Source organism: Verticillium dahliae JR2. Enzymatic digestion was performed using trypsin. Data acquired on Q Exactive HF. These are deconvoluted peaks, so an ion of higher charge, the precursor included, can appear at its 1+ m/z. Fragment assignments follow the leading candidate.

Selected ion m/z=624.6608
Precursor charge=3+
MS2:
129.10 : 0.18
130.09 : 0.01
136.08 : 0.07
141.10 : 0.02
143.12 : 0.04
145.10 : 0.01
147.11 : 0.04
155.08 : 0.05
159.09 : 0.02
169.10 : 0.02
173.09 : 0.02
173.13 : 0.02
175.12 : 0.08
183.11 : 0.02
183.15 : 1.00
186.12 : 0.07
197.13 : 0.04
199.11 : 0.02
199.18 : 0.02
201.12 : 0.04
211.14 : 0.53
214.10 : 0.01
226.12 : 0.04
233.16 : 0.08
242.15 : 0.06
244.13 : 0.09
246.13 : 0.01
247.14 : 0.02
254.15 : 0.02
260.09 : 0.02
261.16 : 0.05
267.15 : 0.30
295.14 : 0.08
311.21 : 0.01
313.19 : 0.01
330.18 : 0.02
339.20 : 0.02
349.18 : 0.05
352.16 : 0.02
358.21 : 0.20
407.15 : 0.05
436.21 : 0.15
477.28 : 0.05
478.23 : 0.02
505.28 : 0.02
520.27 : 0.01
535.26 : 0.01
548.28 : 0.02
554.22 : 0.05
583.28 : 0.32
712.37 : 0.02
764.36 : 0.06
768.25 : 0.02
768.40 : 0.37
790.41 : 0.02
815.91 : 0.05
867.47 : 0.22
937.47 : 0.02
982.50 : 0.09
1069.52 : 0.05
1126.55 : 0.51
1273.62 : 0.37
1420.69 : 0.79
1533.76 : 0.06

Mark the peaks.
- y1, 175.12
- internal LP-28, 183.15
- internal GK, 186.12
- internal LP, 211.14
- internal IF-28, 233.16
- b3, 242.15
- internal GSD, 260.09
- internal IF, 261.16
- internal FF-28, 267.15
- internal FF, 295.14
- b4, 339.20
- y3, 349.18
- internal FFG, 352.16
- internal PIF, 358.21
- internal FGSD, 407.15
- y4, 436.21
- internal PIFF, 505.28
- y10^2, 535.26
- y5, 583.28
- y7, 768.40
- y15^2, 815.91
- y8, 867.47
- y9, 982.50
- y10, 1069.52
- y11, 1126.55
- y12, 1273.62
- y13, 1420.69
- y14, 1533.76

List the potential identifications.
AGLPIFFGSDVGKFSSSR [confident, 99%]

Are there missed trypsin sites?
Count: 1. Location: after K13.

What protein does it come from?
Cysteine proteinase 1, mitochondrial (BJF96_g3743, A0AA44WPB0), residues 374 to 391 (shared; other genes: 1).